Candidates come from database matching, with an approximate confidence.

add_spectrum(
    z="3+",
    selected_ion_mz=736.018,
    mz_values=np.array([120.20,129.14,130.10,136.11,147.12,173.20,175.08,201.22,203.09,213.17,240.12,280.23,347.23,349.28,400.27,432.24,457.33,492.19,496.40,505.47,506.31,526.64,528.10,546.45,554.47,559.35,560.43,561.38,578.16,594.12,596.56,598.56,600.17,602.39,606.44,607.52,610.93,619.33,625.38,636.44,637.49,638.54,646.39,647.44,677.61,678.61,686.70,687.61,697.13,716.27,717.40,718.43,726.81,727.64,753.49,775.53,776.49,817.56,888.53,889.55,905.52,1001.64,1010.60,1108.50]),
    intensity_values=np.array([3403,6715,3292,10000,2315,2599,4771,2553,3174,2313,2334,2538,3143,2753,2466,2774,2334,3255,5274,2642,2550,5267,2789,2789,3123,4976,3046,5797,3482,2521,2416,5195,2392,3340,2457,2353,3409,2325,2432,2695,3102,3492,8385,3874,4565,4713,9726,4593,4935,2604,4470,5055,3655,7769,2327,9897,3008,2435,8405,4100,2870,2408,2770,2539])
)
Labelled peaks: 347.23 = y3 | 559.35 = y5 | 280.23 = y5 2+ | 646.39 = y6 | 888.53 = y8 | 1001.64 = y9 | 598.56 = y11 2+ | 203.09 = b2 | 1108.50 = b10 | 697.13 = y13-H3PO4 2+ | 400.27 = b4-H2O | 457.33 = b9-H3PO4 2+ | 1010.60 = b10-H3PO4 | 610.93 = b12-H3PO4 2+ | 175.08 = y1 or a2 | 554.47 = b11-H3PO4 2+ or y15 3+ | 716.27 = b13 2+ or b7 | 775.53 = y7 or b15-H3PO4 2+ | 647.44 = y6 isotope | 889.55 = y8 isotope
Candidate: SDSQQAVKS[Phospho]PPLLESPDATR [very likely, 95%]
Mods: phosphorylation on S9
Formula: C89H149N26O37P
Explained intensity: 34%
Bonds covered: 8 of 19
Organism: Homo sapiens
Stretches of unproven order: S1-D2, S3-S9, L13-E14, P16-D17, A18-R20

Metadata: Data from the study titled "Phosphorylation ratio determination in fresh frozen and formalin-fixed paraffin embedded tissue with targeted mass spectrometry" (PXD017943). Species sampled: Homo sapiens. Conditions of this sample: material: fresh frozen brain tissue; clinical group: normal brain. Instrument for these spectra: Orbitrap Fusion Lumos. Fragments were measured at unit resolution, so match them within 0.5 m/z.